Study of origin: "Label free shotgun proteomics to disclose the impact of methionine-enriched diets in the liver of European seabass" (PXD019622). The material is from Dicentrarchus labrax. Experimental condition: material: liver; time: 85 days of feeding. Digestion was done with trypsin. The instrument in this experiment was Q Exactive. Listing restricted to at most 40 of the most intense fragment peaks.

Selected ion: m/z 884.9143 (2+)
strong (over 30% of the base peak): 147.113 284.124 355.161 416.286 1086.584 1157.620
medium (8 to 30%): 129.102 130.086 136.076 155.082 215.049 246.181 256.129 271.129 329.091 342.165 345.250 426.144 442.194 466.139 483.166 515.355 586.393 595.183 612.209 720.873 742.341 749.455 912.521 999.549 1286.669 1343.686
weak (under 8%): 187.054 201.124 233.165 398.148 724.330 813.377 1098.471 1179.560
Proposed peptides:
  C[Pyro-carbamidomethyl]ANPGEASSYYAVAVVK | more likely than not
Measured neutral mass: 1767.814 Da
Identified fragments:
* 129.102 = y1-H2O
* 130.086 = y1-NH3
* 136.076 = imm. Y
* 147.113 = y1
* 155.082 = internal-PG
* 187.054 = a2
* 215.049 = b2
* 246.181 = y2
* 284.124 = internal-PGE
* 329.091 = b3
* 345.250 = y3
* 355.161 = internal-PGEA
* 398.148 = a4
* 416.286 = y4
* 426.144 = b4
* 442.194 = internal-PGEAS
* 466.139 = b5-NH3
* 483.166 = b5
* 515.355 = y5
* 586.393 = y6
* 595.183 = b6-NH3
* 612.209 = b6
* 720.873 = y14^2
* 749.455 = y7
* 912.521 = y8
* 999.549 = y9
* 1086.584 = y10
* 1157.620 = y11
* 1286.669 = y12
* 1343.686 = y13